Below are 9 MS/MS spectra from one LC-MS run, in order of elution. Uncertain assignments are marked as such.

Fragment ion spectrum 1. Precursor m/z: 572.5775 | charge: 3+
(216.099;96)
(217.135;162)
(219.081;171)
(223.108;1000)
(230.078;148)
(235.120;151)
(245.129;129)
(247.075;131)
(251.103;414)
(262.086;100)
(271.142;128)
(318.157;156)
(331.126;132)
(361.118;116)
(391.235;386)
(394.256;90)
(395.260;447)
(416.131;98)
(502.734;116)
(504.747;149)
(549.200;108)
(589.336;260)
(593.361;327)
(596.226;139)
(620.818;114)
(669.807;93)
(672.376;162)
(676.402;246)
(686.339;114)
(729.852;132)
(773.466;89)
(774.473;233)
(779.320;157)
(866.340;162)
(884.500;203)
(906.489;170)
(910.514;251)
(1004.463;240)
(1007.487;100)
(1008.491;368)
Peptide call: YSMDNTPHT[+79.9663]PTPFK (0.85)
Modified residues: phosphorylation on T9; Cleavages seen: 4 of 13; Taxon: Homo sapiens; Order not fixed by the main ion series: Y1-S2, M3-T6, P7-T9, P10-T11, P12-K14
Matched peaks: a2 = 223.108, b2 = 251.103, internal-DNT = 331.126, internal-MDN = 361.118, y3 = 391.235, internal-PHT[+79.9663] = 416.131, y8^2 = 502.734, y5 = 589.336, y6-H3PO4 = 672.376, y8-H3PO4 = 906.489, y8 = 1004.463

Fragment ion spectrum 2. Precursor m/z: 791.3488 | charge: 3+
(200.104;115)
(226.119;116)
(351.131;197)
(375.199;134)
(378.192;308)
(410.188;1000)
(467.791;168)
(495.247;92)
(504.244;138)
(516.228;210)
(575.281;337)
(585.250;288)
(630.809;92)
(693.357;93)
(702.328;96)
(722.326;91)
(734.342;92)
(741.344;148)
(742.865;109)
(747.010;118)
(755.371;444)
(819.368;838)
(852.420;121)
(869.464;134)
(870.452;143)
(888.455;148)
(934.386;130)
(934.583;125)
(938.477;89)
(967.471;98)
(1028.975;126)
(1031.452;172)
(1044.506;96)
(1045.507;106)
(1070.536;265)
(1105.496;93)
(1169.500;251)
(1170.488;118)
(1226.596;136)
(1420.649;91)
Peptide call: QAPPHIELSNSS[+79.9663]PDPM[+15.9949]AEAER (0.60); QAPPHIELSNS[+79.9663]SPDPM[+15.9949]AEAER (0.20); QAPPHIELS[+79.9663]NSSPDPM[+15.9949]AEAER (0.10)
Same sequence; the site is what is uncertain.
Taxon: Homo sapiens
Matched peaks for the leading candidate: b2 = 200.104, y3 = 375.199, b7-H2O^2 = 378.192, y7^2 = 410.188, y4 = 504.244, y9^2 = 516.228, y5 = 575.281, y7-CH4SO = 755.371, y7 = 819.368, y9 = 1031.452, b10-NH3 = 1070.536

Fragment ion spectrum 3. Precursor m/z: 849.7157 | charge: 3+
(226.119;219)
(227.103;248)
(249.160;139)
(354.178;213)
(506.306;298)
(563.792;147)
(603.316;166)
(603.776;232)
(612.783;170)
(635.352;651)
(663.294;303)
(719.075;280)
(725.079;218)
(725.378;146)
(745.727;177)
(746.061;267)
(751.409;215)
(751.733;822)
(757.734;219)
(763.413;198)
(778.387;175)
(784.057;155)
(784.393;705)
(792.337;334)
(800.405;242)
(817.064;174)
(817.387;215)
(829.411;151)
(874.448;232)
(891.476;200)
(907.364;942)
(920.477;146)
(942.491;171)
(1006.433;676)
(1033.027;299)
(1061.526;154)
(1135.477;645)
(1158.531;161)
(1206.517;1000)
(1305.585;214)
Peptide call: LYKS[+79.9663]EPELTTVAEVDESNGEEK (0.90)
Modified residues: phosphorylation on S4; Cleavages seen: 7 of 21; Taxon: Homo sapiens; Order not fixed by the main ion series: L1-T10, S17-K22
Matched peaks: internal-EP = 227.103, a2 = 249.160, b5-H3PO4 = 603.316, b10-H2O^2 = 612.783, y6 = 663.294, y7 = 792.337, precursor-H3PO4^3 = 817.064, b7-H3PO4 = 829.411, y8 = 907.364, b8-H3PO4 = 942.491, y9 = 1006.433, y10 = 1135.477, y11 = 1206.517, y12 = 1305.585

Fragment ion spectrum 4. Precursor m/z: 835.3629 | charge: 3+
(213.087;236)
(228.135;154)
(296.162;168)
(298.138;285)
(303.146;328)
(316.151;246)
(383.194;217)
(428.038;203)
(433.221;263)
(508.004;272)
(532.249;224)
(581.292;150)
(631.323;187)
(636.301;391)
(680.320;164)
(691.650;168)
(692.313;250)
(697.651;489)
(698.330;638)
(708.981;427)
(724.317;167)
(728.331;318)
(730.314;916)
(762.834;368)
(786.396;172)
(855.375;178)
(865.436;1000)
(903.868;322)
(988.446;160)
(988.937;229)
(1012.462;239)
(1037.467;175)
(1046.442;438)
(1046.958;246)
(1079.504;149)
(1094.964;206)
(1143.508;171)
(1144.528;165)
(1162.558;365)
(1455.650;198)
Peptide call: LSDPPTSPSS[+79.9663]PSQMM[+15.9949]PHVQTHF (0.90); LSDPPTSPS[+79.9663]SPSQMM[+15.9949]PHVQTHF (0.05)
Same sequence; the site is what is uncertain.
Modified residues: phosphorylation on S10 and oxidation on M15; Cleavages seen: 10 of 21; Taxon: Homo sapiens; Order not fixed by the main ion series: L1-D3, P5-S7, P8-S10, P11-Q13, P16-H17, Q19-T20, H21-F22
Matched peaks for the leading candidate: internal-DP = 213.087, internal-VQ = 228.135, internal-PPT = 296.162, b3-H2O = 298.138, y2 = 303.146, b3 = 316.151, internal-PPTS = 383.194, y7^2 = 433.221, y4 = 532.249, y5 = 631.323, b7-H2O = 680.320, b7 = 698.330, y12^2 = 728.331, y19^3 = 730.314, y13-H3PO4^2 = 762.834, y7 = 865.436, y15^2 = 903.868, y8 = 1012.462, y18^2 = 1046.442, y9-CH4SO = 1079.504, y19^2 = 1094.964, y9 = 1143.508, y12 = 1455.650

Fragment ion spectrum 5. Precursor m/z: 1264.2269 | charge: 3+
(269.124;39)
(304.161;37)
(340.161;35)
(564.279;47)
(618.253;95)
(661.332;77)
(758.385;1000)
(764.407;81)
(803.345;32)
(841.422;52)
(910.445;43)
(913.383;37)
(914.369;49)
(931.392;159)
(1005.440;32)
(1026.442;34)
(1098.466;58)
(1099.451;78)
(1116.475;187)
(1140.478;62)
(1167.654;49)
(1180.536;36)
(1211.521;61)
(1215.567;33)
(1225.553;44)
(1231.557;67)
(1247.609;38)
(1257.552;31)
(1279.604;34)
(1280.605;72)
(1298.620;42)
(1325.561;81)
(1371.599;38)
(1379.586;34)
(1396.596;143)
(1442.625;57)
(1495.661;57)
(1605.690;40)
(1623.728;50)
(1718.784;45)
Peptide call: GQPGNAYDGAGQPSAAYLSM[+15.9949]SQGAVANANST[+79.9663]PPPYER (0.90); GQPGNAYDGAGQPSAAYLSM[+15.9949]SQGAVANANS[+79.9663]TPPPYER (0.05)
Same sequence; the site is what is uncertain.
Modified residues: oxidation on M20 and phosphorylation on T31; Cleavages seen: 18 of 36; Taxon: Homo sapiens; Order not fixed by the main ion series: G1-G4, N5-A10, G11-Q12, P13-A15, S19-Q22, G23-A24, S30-T31, P34-Y35, E36-R37
Matched peaks for the leading candidate: internal-PGN = 269.124, y2 = 304.161, b4 = 340.161, y4 = 564.279, internal-PGNAYD = 618.253, y5 = 661.332, y6 = 758.385, y7-H3PO4 = 841.422, b10-H2O = 913.383, b10-NH3 = 914.369, b10 = 931.392, y8 = 1026.442, b12-H2O = 1098.466, b12-NH3 = 1099.451, b12 = 1116.475, y9 = 1140.478, y10 = 1211.521, precursor-H3PO4^3 = 1231.557, y12-H3PO4 = 1298.620, y11 = 1325.561, b15 = 1371.599, y12 = 1396.596, b16 = 1442.625, y13 = 1495.661, b17 = 1605.690, y15 = 1623.728, b18 = 1718.784

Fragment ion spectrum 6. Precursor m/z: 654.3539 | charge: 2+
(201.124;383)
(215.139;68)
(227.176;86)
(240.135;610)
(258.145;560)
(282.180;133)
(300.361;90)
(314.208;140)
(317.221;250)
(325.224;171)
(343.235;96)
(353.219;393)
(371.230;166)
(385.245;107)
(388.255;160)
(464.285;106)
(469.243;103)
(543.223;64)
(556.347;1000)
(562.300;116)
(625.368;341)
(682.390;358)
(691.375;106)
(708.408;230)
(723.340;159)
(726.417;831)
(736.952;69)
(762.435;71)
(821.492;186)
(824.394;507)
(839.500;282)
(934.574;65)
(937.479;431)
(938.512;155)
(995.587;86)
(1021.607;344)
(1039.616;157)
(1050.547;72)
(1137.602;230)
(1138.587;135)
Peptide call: AVSLLTS[+79.9663]PAAGIK (0.99)
Modified residues: phosphorylation on S7; Cleavages seen: 8 of 12; Taxon: Homo sapiens; Order not fixed by the main ion series: A1-V2, P8-A9, G11-K13
Matched peaks: internal-SL = 201.124, internal-LT = 215.139, internal-LL = 227.176, b3-H2O = 240.135, b3 = 258.145, internal-SLL = 314.208, y3 = 317.221, a4 = 343.235, b4-H2O = 353.219, b4 = 371.230, y4 = 388.255, y9^2 = 469.243, y6 = 556.347, y7-H3PO4 = 625.368, y7 = 723.340, y8-H3PO4 = 726.417, y8 = 824.394, y9-H3PO4 = 839.500, y9 = 937.479, y11-H3PO4 = 1039.616, y11 = 1137.602

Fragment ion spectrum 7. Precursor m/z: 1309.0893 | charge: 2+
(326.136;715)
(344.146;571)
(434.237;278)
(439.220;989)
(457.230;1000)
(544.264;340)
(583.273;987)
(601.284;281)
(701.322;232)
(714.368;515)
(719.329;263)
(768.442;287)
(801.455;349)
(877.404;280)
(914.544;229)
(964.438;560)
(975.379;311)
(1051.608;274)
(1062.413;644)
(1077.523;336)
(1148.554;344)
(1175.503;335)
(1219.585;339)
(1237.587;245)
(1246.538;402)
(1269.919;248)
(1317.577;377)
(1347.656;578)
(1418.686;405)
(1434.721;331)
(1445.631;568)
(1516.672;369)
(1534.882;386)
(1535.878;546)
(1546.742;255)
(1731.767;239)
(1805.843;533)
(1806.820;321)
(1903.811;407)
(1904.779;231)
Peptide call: [+42.0106]-AETLSGLGDSGAAGAAALSSASS[+79.9663]ETGTR (0.50); [+42.0106]-AETLSGLGDSGAAGAAALSSAS[+79.9663]SETGTR (0.45)
Same sequence; the site is what is uncertain.
Taxon: Homo sapiens
Matched peaks for the leading candidate: b3-H2O = 326.136, b3 = 344.146, y4 = 434.237, b4-H2O = 439.220, b4 = 457.230, b5 = 544.264, b6-H2O = 583.273, b6 = 601.284, b7 = 714.368, y7-H3PO4 = 719.329, y9-H3PO4 = 877.404, y10-H3PO4 = 964.438, y9 = 975.379, y10 = 1062.413, y11-H3PO4 = 1077.523, y12-H3PO4 = 1148.554, y11 = 1175.503, y13-H3PO4 = 1219.585, y12 = 1246.538, y13 = 1317.577, y15-H3PO4 = 1347.656, y16-H3PO4 = 1418.686, y15 = 1445.631, y16 = 1516.672, y18-H3PO4 = 1546.742, y19 = 1731.767, y21-H3PO4 = 1805.843, y21 = 1903.811

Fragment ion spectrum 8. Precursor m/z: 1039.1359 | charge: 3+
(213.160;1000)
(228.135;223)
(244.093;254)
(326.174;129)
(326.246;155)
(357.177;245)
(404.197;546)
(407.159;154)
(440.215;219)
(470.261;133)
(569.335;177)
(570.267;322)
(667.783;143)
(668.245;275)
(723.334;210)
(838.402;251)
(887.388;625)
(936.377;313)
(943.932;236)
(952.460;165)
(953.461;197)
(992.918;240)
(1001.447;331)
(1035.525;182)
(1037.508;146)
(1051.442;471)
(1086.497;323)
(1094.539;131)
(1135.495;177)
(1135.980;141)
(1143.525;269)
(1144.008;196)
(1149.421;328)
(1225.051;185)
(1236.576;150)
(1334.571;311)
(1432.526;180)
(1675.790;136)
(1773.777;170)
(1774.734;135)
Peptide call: VLLNEYNGIDLPVENPADGTRS[+79.9663]PS[+79.9663]PC[+57.0215]K (0.80); VLLNEYNGIDLPVENPADGT[+79.9663]RSPS[+79.9663]PC[+57.0215]K (0.10)
Same sequence; the site is what is uncertain.
Taxon: Homo sapiens
Matched peaks for the leading candidate: b2 = 213.160, internal-LN = 228.135, internal-NE = 244.093, internal-DLP = 326.174, b3 = 326.246, internal-LNE = 357.177, y3 = 404.197, internal-NEY = 407.159, internal-PVEN = 440.215, internal-LLNE = 470.261, b5 = 569.335, y5-H3PO4 = 570.267, y12-H3PO4^2 = 667.783, y5 = 668.245, y16-H3PO4^2 = 887.388, y16^2 = 936.377, y17-H3PO4^2 = 943.932, y17^2 = 992.918, y18-H3PO4^2 = 1001.447, y9-H3PO4 = 1051.442, y20-H3PO4^2 = 1086.497, y20^2 = 1135.495, y21-H3PO4^2 = 1143.525, y9 = 1149.421, y22-H3PO4^2 = 1225.051, y12-H3PO4 = 1334.571, y12 = 1432.526, y16-H3PO4 = 1773.777

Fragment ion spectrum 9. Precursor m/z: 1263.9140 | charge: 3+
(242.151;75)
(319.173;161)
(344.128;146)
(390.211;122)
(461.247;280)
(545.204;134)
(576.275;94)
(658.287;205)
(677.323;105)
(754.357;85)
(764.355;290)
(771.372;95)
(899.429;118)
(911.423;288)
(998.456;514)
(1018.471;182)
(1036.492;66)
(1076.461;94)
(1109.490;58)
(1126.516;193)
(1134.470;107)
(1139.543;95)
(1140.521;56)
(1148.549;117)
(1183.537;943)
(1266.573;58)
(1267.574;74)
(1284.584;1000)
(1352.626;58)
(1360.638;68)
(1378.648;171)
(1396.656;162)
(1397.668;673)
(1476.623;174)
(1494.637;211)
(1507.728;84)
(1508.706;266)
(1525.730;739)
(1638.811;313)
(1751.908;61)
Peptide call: STST[+79.9663]PNVHMVSTTAPMDSNLIQLTGQSFSTDAAGSR (0.50); STS[+79.9663]TPNVHMVSTTAPMDSNLIQLTGQSFSTDAAGSR (0.20); ST[+79.9663]STPNVHMVSTTAPMDSNLIQLTGQSFSTDAAGSR (0.10); S[+79.9663]TSTPNVHMVSTTAPMDSNLIQLTGQSFSTDAAGSR (0.05)
Same sequence; the site is what is uncertain.
Taxon: Homo sapiens
Matched peaks for the leading candidate: internal-IQ = 242.151, y3 = 319.173, internal-PMD = 344.128, y4 = 390.211, y5 = 461.247, internal-PMDSN = 545.204, y6 = 576.275, internal-PMDSNL = 658.287, y7 = 677.323, y15-H2O^2 = 754.357, y8 = 764.355, y9 = 911.423, y10 = 998.456, b10-H3PO4 = 1036.492, b20^2 = 1076.461, y11-NH3 = 1109.490, y11 = 1126.516, b10 = 1134.470, y22-H2O^2 = 1139.543, y22^2 = 1148.549, y12 = 1183.537, y13-H2O = 1266.573, y13-H2O M+1 = 1267.574, y13 = 1284.584, y14 = 1397.668, b14-H2O = 1476.623, b14 = 1494.637, y15-H2O = 1507.728, y15-NH3 = 1508.706, y15 = 1525.730, y16 = 1638.811, y17 = 1751.908

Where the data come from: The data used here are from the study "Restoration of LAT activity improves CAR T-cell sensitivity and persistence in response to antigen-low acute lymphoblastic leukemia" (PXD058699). The specimen is from Homo sapiens. Digestion enzyme: trypsin. The fragmentation method was HCD, and the measurements were made on Q Exactive HF-X.